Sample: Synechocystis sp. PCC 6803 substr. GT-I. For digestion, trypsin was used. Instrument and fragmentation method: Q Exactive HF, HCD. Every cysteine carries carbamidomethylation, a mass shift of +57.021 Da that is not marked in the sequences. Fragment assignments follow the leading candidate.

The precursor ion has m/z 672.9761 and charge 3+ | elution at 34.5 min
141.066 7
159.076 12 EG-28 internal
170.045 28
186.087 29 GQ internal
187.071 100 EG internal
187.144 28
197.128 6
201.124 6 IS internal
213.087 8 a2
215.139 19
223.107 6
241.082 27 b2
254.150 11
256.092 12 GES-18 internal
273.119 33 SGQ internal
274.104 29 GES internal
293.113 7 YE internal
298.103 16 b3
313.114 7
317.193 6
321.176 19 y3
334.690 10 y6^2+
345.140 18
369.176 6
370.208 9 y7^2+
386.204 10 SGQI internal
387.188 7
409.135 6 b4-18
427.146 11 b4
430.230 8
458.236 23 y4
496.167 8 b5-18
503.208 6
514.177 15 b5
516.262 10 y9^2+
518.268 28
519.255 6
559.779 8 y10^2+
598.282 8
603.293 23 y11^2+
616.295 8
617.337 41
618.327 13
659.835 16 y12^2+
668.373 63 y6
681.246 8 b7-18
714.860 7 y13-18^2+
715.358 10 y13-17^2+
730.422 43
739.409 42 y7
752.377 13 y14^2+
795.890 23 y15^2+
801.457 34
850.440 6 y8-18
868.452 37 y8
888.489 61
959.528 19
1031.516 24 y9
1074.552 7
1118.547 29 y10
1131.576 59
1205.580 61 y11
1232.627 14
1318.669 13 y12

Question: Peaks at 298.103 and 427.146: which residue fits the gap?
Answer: The gap is 129.043, which matches glutamate (E), residue mass 129.043.

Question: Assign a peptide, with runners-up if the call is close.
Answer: [Gln->pyro-Glu]-QEGESGQISSYEAPIHSSK
P(correct): 99%

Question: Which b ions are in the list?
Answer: b2, b3, b4 and b5.

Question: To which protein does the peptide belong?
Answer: Large ribosomal subunit protein uL24 (rplX, P73309), residues 61 to 79.